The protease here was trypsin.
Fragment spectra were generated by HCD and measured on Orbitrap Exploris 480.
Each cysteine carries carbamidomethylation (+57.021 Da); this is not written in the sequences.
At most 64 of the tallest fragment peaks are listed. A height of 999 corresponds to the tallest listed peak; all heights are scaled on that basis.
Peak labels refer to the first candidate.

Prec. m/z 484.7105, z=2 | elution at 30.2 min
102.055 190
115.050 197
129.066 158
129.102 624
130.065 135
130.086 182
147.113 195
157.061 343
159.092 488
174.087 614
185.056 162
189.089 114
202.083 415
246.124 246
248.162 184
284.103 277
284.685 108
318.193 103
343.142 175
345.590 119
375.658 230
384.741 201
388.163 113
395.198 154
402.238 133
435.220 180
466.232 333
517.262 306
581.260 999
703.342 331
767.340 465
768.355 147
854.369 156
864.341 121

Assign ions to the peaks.
y1-H2O 129.102 | y1-NH3 130.086 | y1 147.113 | immonium W 159.092 | a2 174.087 | b2-NH3 185.056 | b2 202.083 | y2 248.162 | y6-NH3^2 375.658 | b3 388.163 | y3 395.198 | y4-CH4SO 402.238 | y4 466.232 | y5-CH4SO 517.262 | y5 581.260 | y6-CH4SO 703.342 | y6 767.340 | y7 854.369

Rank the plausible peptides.
NSWDAM[Oxidation]TK - confident

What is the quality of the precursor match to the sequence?
Theoretical m/z 484.7107; mass error -0.5 ppm.